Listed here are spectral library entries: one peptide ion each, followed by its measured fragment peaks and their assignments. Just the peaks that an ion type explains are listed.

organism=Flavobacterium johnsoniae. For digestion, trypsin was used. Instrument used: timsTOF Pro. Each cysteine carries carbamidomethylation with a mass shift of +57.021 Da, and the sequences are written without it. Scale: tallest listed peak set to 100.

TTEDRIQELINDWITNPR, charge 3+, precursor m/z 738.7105
* 272.171 -> 16 y2;
* 386.216 -> 9 y3;
* 478.234 -> 5 b8-H2O(2+);
* 487.262 -> 100 y4;
* 543.774 -> 39 b9(2+);
* 600.344 -> 61 y5;
* 706.338 -> 6 b12-NH3(2+);
* 786.421 -> 47 y6;
* 901.453 -> 27 y7;
* 962.972 -> 14 b16-H2O(2+);
* 973.464 -> 67 b8;
* 1015.495 -> 62 y8;
* 1086.542 -> 41 b9;
* 1128.575 -> 25 y9;
* 1199.625 -> 56 b10;
* 1428.696 -> 41 b12;
* 1614.785 -> 23 b13;
* 2012.032 -> 12 y16
Match confidence: near certain, 99%

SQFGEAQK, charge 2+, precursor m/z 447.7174
* 275.171 -> 10 y2;
* 346.136 -> 7 b3-NH3;
* 346.206 -> 12 y3;
* 386.169 -> 7 int GEAQ;
* 457.239 -> 10 y4-H2O;
* 532.273 -> 70 y5;
* 662.315 -> 9 y6-NH3;
* 679.341 -> 100 y6
Match confidence: near certain, 99%

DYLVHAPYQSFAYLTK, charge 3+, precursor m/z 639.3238
* 248.162 -> 14 y2;
* 251.100 -> 84 a2;
* 308.170 -> 11 int VHA;
* 350.219 -> 36 int LVH;
* 595.345 -> 17 y5;
* 699.348 -> 82 b6;
* 704.843 -> 17 y12-NH3(2+);
* 742.411 -> 25 y6;
* 796.391 -> 25 b7;
* 829.443 -> 100 y7;
* 939.495 -> 14 y8-H2O;
* 957.502 -> 18 y8;
* 959.461 -> 37 b8;
* 1524.768 -> 27 y13;
* 1637.870 -> 80 y14
Match confidence: near certain, 99%

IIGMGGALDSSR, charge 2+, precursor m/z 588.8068
* 229.117 -> 3 int LD;
* 246.091 -> 2 int GMG;
* 284.194 -> 14 b3;
* 349.182 -> 5 y3;
* 464.212 -> 5 y4;
* 466.710 -> 2 y10-H2O(2+);
* 475.723 -> 2 y10(2+);
* 532.266 -> 3 y11(2+);
* 577.292 -> 9 y5;
* 648.328 -> 17 y6;
* 705.351 -> 18 y7;
* 713.402 -> 2 b8;
* 745.338 -> 2 y8-NH3;
* 762.373 -> 52 y8;
* 893.411 -> 12 y9;
* 932.433 -> 2 y10-H2O;
* 950.437 -> 100 y10;
* 1063.518 -> 8 y11
Match confidence: near certain, 99%